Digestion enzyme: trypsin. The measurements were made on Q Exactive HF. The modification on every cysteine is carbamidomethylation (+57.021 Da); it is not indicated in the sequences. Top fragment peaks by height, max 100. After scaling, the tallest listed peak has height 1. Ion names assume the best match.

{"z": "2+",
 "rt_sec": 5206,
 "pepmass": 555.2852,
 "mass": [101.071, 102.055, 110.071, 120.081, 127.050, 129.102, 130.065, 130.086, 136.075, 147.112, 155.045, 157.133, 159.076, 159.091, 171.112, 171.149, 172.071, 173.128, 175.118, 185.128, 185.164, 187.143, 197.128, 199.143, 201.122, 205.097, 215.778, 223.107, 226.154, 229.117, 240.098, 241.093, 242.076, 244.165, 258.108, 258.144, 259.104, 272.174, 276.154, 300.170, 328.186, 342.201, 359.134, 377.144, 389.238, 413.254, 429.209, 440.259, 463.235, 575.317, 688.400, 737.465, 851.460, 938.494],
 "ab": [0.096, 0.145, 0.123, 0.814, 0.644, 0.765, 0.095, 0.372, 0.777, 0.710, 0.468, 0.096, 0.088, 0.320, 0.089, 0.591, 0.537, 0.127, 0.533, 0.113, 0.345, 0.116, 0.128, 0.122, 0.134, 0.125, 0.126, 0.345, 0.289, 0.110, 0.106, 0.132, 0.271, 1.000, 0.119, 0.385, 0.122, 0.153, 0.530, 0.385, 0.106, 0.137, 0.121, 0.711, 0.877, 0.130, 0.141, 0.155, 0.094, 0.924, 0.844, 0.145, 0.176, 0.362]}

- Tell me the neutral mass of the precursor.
  Subtract 1.00728 from the m/z and multiply the result by 2: 1108.556 Da.

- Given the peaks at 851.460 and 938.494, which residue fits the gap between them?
  Measured gap 87.034 versus residue mass 87.032: a match to serine (S).

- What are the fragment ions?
  y1 +K: 147.112
y2 +E: 276.154
y3 +L: 389.238
y4 +W: 575.317
y5 +L: 688.400
y6 +Y: 851.460
y7 +S: 938.494
b2 +GN: 172.071
b3 +S: 259.104
y1-H2O: 129.102
y1-NH3: 130.086
y2-H2O: 258.144
b2-NH3: 155.045
b3-H2O: 241.093
b3-NH3: 242.076
LW-CO internal: 272.174
LW internal: 300.170
LWL internal: 413.254
WLE internal: 429.209
YLW internal: 463.235
imm E: 102.055
imm Y: 136.075
imm W: 159.091

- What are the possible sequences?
  GNSYLWLEK, 0.99

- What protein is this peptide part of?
  Cadherin-like protein (M1TA87), residues 724 to 732 (not unique: other genes encoding it, 1).

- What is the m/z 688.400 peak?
  It is y5 at m/z 688.400: the last 5 residues (LWLEK), charge 1+.

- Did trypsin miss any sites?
  None present.